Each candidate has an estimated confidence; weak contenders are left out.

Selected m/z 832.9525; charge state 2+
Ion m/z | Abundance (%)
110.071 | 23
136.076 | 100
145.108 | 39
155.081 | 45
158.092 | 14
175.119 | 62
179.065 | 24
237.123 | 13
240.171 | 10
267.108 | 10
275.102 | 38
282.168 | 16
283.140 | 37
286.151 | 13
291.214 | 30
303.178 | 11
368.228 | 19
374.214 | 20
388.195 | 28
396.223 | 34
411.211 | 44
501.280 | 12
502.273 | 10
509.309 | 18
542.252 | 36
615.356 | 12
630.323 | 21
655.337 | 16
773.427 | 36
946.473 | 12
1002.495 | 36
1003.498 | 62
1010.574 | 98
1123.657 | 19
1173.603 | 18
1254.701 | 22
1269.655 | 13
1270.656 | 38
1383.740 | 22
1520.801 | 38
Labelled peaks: {"110.07": "immonium H", "145.11": "tag ion", "158.09": "y1-NH3", "175.12": "y1", "282.17": "b1", "283.14": "int(PAN)", "286.15": "y2-NH3", "303.18": "y2", "374.21": "y3", "396.22": "int(LPAN)", "411.21": "b2", "502.27": "y4", "509.31": "int(PANLI)", "542.25": "b3", "615.36": "y5", "655.34": "b4", "1010.57": "y9", "1123.66": "y10", "1254.70": "y11", "1383.74": "y12"}
Interpretation: [+144.1021]-HEMLPANLIQAQR, probability 0.99
Modifications: an iTRAQ 4-plex tag on the N-terminus; Elemental formula: C69[13C]3H121N22[15N]O20S; Calculated mass: 1663.8950 Da; Share of listed intensity explained: 48%; Backbone bonds with an ion: 9 of 12; Source protein: 6-phosphogluconate dehydrogenase, decarboxylating (Pgd, Q9DCD0); Taxon: Mus musculus; Observed mass: 1663.890 Da; Order not fixed by the main ion series: P5-L8

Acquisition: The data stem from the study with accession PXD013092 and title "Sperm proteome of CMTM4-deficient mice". The sample was obtained from Mus musculus. Sample conditions: material: sperm; itraq mix: Cmtm4 knockout and wild type. Cleavage enzyme: trypsin. Spectrometer: Q Exactive.